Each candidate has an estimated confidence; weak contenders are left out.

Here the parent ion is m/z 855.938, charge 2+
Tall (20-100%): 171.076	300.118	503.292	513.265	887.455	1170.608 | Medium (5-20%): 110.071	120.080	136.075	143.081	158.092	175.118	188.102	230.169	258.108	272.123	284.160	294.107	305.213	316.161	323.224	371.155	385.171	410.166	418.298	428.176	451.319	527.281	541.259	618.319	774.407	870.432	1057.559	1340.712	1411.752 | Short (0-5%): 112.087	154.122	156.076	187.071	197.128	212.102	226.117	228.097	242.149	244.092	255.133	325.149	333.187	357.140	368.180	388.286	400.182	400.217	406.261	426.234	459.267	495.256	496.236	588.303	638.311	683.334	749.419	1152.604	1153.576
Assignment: [Acetyl]-AGAEGLM[Oxidation]AEVSWK[TMTpro]
How sure: 0.50
Lower-ranked matches: [Acetyl]-AGEAGLM[Oxidation]AEVSWK[TMTpro] (confidence 0.40)
Observed mass: 1709.861 Da
Fragment annotation, assuming the first: {"y1": 451.319, "y7": 1170.608, "y9": 1340.712, "b2": 171.076, "b4": 371.155, "b5": 428.176, "b6": 541.259, "y7-H2O": 1152.604, "y7-NH3": 1153.576, "b5-H2O": 410.166, "a2": 143.081, "a5": 400.182, "a6": 513.265, "GAE internal": 258.108, "tag ion": 305.213}

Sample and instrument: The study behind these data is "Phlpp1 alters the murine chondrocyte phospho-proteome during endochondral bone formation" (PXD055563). In terms of species, the sample is from Mus musculus. Experimental condition: material: chondrocytes; extract: total protein (unenriched); fraction: 02. Protease for the digest: trypsin. The peptides were measured on Orbitrap Fusion Lumos.